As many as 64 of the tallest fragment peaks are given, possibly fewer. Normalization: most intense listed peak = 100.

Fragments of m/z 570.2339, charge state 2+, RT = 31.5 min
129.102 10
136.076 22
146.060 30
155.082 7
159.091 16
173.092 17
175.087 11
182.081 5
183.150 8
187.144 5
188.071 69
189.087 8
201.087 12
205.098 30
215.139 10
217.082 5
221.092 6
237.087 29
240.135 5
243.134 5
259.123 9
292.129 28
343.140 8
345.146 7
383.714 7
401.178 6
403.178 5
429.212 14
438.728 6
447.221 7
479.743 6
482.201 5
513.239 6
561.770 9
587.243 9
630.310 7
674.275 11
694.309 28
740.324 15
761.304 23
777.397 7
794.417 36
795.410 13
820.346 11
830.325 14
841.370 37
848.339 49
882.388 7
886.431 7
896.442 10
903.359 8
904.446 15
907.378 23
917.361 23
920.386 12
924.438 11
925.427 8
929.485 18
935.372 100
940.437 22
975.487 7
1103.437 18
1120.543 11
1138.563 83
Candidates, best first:
- STQDQNSSSW	0.99
PTMs: none
Calculated mass: 1138.4527 Da
Error: +0.5 ppm
Intensity explained: 31%
Backbone bonds with an ion: 5 of 9
Taxon: Homo sapiens
Residues whose order the peaks leave open: S1-T2, Q3-N6
Ions assigned: b9 (935.372); b8 (848.339); y1 (205.098); y2 (292.129); a9 (907.378); b9-H2O (917.361); b7 (761.304); Imm-W (159.091); b8-H2O (830.325); a8 (820.346); b6 (674.275); b2 (189.087)

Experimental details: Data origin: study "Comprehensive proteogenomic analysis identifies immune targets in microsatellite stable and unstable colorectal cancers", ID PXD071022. Derived from Homo sapiens. Recorded for this sample: material: primary tumor tissue (colon); clinical group: colorectal signet ring cell carcinoma; extract: HLA class I peptides (W6/32 immunoprecipitation). Protease treatment was omitted before the peptides were measured. Instrument for these spectra: Orbitrap Ascend.